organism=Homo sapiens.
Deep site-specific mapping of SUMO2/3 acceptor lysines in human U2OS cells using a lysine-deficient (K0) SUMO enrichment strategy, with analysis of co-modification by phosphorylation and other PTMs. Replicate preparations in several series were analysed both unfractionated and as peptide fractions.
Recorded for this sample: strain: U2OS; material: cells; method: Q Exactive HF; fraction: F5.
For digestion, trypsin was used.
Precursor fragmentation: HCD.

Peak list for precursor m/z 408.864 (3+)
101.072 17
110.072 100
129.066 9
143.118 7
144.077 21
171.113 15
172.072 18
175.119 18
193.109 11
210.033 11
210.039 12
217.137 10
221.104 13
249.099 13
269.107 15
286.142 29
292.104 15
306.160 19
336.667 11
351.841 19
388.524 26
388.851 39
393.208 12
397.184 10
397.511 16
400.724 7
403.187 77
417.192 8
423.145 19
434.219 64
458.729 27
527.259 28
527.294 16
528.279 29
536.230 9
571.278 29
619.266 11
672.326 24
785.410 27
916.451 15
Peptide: [+43.0058]-QHMLTHQMR, 99%
Molecular formula: C49H81N19O14S2 | Backbone bonds with an ion: 8 of 8 | Protein match: Sal-like protein 1 (SALL1, Q9NSC2) | Location: 1046-1054 | Protein's organism: Homo sapiens | Precursor neutral mass: 1223.570 Da
Fragment ions:
ion	m/z
Q immonium	101.072
H immonium	110.072
a1	144.077
b1	172.072
y1	175.119
int. HM	269.107
y4²⁺	286.142
b2-NH3	292.104
y2	306.160
y5²⁺	336.667
y8³⁺	351.841
y6²⁺	393.208
prec-NH3³⁺	403.187
y3-NH3	417.192
b3-NH3	423.145
y3	434.219
y7²⁺	458.729
y8²⁺	527.259
b4-NH3	536.230
y4	571.278
y5	672.326
y6	785.410
y7	916.451